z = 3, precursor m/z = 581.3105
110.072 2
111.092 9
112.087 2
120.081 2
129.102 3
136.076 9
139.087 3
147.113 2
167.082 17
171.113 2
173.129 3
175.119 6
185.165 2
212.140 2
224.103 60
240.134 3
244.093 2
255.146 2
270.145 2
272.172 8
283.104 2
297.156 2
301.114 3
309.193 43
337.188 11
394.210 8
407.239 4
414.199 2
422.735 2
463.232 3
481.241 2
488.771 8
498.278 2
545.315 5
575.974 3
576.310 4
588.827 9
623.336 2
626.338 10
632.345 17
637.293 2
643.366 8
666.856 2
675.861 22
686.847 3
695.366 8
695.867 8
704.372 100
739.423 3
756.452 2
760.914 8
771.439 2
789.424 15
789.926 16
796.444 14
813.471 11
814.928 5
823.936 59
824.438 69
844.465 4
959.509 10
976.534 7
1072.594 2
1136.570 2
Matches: no reliable match
Precursor neutral mass: 1740.910 Da

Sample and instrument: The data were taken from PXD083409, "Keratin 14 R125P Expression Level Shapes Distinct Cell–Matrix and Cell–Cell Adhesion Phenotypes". The sample comes from Homo sapiens. Recorded for this sample: material: integrin adhesion complexes from keratinocytes; time: 72 h culture; extract: DTBP-crosslinked integrin adhesion complex isolation, in-gel trypsin digestion. Protein digestion was performed with trypsin. For these measurements the instrument was Q Exactive HF.